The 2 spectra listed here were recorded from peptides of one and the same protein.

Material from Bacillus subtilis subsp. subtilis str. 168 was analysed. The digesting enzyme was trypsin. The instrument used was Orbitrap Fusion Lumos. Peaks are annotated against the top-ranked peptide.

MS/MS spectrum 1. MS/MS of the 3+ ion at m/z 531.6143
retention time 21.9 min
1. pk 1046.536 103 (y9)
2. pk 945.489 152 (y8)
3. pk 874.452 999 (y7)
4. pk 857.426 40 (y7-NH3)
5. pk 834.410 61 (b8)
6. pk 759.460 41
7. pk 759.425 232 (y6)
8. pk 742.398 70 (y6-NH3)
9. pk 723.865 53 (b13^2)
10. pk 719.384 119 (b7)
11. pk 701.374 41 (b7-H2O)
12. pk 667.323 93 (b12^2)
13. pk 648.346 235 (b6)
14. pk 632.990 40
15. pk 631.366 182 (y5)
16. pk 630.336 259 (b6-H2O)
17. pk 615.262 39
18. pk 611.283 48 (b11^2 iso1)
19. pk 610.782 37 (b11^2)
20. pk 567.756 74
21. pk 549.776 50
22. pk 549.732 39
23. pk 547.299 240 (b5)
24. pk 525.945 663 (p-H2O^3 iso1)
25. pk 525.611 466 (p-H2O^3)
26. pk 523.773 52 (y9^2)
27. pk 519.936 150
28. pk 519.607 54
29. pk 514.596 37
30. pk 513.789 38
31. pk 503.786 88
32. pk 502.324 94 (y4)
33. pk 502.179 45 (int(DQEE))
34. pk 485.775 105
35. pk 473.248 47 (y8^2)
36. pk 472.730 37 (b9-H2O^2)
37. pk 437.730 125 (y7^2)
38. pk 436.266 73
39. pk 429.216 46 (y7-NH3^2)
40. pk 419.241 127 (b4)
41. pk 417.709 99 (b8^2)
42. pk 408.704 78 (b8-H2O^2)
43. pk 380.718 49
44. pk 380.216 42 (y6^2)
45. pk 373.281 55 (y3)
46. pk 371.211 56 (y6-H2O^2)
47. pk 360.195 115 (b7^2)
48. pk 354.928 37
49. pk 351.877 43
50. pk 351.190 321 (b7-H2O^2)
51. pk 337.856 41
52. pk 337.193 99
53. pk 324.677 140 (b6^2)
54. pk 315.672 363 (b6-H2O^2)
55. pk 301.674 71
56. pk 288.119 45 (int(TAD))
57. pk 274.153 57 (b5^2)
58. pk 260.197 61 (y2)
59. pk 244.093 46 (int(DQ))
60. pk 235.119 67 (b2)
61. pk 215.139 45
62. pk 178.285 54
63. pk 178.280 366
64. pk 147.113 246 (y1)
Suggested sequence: HPLAQTADQEELIK
Confidence in the match: firm

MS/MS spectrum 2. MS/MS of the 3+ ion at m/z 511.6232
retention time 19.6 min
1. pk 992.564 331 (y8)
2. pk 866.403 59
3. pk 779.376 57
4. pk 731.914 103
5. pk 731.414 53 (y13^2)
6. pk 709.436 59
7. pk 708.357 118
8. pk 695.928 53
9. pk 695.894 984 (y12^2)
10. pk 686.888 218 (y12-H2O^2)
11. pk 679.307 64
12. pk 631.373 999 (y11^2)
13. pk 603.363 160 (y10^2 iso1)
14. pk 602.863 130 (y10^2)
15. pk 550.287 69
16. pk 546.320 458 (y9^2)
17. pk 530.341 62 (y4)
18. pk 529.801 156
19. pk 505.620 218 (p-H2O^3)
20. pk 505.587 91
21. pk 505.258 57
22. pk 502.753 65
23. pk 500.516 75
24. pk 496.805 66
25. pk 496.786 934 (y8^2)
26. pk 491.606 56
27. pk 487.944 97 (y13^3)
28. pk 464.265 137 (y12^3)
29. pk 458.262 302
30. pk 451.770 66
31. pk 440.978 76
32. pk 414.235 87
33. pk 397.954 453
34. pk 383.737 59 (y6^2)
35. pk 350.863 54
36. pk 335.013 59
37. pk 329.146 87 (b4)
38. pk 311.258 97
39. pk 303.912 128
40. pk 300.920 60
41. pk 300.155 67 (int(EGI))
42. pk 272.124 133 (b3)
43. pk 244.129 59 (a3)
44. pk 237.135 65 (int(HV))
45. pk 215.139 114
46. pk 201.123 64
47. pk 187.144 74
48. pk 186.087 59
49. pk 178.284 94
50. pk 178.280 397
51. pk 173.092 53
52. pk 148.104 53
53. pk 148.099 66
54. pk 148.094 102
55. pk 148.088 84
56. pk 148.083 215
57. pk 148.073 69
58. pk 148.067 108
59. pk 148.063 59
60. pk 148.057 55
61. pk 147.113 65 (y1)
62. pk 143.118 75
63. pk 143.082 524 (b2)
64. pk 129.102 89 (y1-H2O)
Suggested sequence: AAEGIVPEHVLNRK
Confidence in the match: firm

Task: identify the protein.
Asparagine synthetase [glutamine-hydrolyzing] 1 (asnB, P54420).

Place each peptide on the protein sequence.
HPLAQTADQEELIK (11-24), AAEGIVPEHVLNRK (530-543).

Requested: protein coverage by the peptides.
4% coverage, from 28 of 632 residues.